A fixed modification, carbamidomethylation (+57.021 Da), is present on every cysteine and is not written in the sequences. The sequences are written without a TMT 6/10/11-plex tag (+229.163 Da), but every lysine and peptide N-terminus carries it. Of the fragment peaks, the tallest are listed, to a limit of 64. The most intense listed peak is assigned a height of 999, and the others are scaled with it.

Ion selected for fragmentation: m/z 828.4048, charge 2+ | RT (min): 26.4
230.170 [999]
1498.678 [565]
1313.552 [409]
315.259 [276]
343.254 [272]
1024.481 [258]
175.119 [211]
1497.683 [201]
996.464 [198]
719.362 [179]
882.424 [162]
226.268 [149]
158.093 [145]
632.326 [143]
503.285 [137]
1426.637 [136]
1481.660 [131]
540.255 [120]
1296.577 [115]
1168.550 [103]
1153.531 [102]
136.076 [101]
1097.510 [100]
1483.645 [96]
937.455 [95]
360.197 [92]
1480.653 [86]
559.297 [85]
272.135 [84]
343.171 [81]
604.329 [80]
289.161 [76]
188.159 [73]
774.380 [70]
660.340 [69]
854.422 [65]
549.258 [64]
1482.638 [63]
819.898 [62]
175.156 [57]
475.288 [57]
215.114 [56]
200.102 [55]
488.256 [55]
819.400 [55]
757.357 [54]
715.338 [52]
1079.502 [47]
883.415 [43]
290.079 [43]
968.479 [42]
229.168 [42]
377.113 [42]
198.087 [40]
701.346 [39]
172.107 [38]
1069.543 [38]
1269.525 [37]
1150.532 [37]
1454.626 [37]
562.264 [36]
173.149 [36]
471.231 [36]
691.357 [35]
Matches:
1) ICESYNTAQAGGR (99%)
Mods: only the fixed ones
Molecular formula: C65[13C]4H111N20[15N]O24S
Theoretical neutral mass: 1654.7936 Da
Intensity explained: 70%
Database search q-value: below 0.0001
Precursor neutral mass: 1654.795 Da
Marked peaks: 230.170 intact tag, 1313.552 y12, 315.259 a1, 343.254 b1, 1024.481 y10, 175.119 y1, 996.464 b6, 719.362 b4, 882.424 b5, 158.093 y1-NH3, 632.326 b3, 503.285 b2, 1168.550 b8, 1153.531 y11, 136.076 imm(Y), 1097.510 b7, 937.455 y9, 360.197 y4, 559.297 y6, 272.135 y3-NH3, 343.171 y4-NH3, 604.329 a3, 289.161 y3, 774.380 y8, 660.340 y7, 854.422 a5, 819.898 precursor-NH3²⁺, 475.288 a2, 215.114 y2-NH3, 200.102 internal AQ, 488.256 y5, 819.400 precursor-H2O²⁺, 757.357 y8-NH3, 1079.502 b7-H2O, 290.079 internal CE, 377.113 internal CES, 701.346 b4-H2O, 172.107 internal AQ-CO, 1150.532 b8-H2O, 471.231 y5-NH3

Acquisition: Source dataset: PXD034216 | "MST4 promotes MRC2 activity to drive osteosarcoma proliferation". The sample was sourced from Homo sapiens. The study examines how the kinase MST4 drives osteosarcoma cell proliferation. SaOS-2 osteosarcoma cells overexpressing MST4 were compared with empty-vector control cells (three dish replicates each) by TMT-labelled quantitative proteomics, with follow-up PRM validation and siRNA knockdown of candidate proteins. Sample details: strain: SaOS-2; material: osteosarcoma cells; tmt mix: MST4 overexpression and empty vector control, three replicates each. Proteins were cut into peptides with trypsin. Run on Orbitrap Fusion, fragmented with HCD.